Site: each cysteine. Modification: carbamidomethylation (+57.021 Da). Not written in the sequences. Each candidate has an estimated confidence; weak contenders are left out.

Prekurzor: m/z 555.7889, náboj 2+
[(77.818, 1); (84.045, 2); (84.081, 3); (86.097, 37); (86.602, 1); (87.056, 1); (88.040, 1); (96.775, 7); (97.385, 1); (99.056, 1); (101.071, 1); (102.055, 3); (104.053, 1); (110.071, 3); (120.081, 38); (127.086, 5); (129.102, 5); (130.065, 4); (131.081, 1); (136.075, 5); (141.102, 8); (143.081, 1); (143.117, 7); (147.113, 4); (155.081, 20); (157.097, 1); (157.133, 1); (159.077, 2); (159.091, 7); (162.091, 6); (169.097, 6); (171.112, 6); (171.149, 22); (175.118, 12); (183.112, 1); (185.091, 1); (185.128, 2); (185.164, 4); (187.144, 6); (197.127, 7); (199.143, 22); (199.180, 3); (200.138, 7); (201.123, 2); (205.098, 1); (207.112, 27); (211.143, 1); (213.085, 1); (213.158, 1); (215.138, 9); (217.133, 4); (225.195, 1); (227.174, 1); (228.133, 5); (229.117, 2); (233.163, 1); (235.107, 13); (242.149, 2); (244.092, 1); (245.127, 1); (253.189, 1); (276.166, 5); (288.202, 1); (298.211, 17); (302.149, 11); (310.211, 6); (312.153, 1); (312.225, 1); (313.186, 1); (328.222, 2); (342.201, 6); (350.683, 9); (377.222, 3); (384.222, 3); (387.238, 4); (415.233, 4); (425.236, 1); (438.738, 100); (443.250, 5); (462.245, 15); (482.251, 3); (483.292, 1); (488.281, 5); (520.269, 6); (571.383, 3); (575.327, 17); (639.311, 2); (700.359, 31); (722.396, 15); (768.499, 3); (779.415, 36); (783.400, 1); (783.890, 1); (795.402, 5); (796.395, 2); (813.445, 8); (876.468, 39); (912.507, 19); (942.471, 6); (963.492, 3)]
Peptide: FSPGFLWTR
Conf.: 99%
Modifications: none
Calculated monoisotopic mass: 1109.5658 Da
Precursor error: -2.3 ppm
Intensity explained: 54%
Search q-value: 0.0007
Specificity: one end was not made by the enzyme
Order not shown by the fragments: none
Interpreted peaks: {"86.10": "L/I immonium", "120.08": "F immonium", "127.09": "internal-PG-CO", "155.08": "internal-PG", "157.10": "internal-SP-CO", "159.09": "W immonium", "175.12": "y1", "185.09": "internal-SP", "205.10": "internal-GF", "207.11": "a2", "235.11": "b2", "276.17": "y2", "302.15": "internal-PGF", "415.23": "internal-PGFL", "438.74": "y7++", "462.25": "y3", "482.25": "y8++", "575.33": "y4", "722.40": "y5", "779.42": "y6", "876.47": "y7", "963.49": "y8"}

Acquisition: The sample: organism: Synechococcus; treatment: cyanophage infection. Protein digestion was performed with trypsin. Acquired on Q Exactive with HCD.